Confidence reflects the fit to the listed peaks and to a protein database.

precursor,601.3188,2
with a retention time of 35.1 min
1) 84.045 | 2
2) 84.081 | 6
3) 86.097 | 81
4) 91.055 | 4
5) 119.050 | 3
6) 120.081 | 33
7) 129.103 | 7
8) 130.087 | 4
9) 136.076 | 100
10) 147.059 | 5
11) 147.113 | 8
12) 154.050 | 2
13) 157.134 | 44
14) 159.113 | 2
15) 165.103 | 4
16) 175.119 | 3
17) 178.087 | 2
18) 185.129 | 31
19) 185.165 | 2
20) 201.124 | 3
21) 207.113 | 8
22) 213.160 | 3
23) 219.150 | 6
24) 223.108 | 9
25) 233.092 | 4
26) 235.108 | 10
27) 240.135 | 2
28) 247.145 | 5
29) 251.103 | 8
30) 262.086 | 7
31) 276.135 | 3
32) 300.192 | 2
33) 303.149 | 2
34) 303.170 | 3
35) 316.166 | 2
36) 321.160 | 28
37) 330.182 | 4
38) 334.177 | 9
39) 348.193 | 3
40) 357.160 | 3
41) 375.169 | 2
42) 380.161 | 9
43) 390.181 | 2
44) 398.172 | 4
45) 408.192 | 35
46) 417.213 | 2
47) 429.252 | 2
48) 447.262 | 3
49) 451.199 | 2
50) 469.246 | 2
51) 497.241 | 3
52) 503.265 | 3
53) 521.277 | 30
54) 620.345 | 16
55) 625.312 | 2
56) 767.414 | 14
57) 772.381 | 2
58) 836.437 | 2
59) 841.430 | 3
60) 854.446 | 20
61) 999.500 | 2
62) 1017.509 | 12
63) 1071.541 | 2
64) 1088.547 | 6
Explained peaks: 147.113 y1, 321.160 y2, 408.192 y3, 521.277 y4, 620.345 y5, 767.414 y6, 854.446 y7, 1017.509 y8, 1088.547 y9, 185.129 b2, 348.193 b3, 129.103 y1-H2O, 130.087 y1-NH3, 303.149 y2-H2O, 390.181 y3-H2O, 503.265 y4-H2O, 836.437 y7-H2O, 999.500 y8-H2O, 330.182 b3-H2O, 417.213 b4-H2O, 157.134 a2, 185.165 internal VL-CO, 201.124 internal LS, 207.113 internal AY-CO, 213.160 internal VL, 219.150 internal FV-CO, 223.108 internal YS-CO, 233.092 internal YS-H2O, 235.108 internal AY, 247.145 internal FV, 251.103 internal YS, 262.086 internal SC[Propionamide], 300.192 internal VLS, 316.166 internal SFV-H2O, 334.177 internal SFV, 357.160 internal LSC[Propionamide]-H2O, 375.169 internal LSC[Propionamide], 380.161 internal YSF-H2O, 398.172 internal YSF, 447.262 internal SFVL, 497.241 internal YSFV, 84.081 immonium K-NH3, 86.097 immonium L/I, 120.081 immonium F, 136.076 immonium Y
Rank 1: LAYSFVLSC[Propionamide]K, high
Molecular formula: C56H88N12O15S
Bond coverage: 9 of 9
Observed mass: 1200.623 Da

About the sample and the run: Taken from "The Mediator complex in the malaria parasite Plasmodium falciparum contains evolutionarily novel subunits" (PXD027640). Sample: Plasmodium falciparum 3D7. Experimental condition: strain: 3D7; genotype: PfMed31 HA-tagged; treatment: bait: PfMed31-HA. Digested with trypsin. Data acquired on Q Exactive.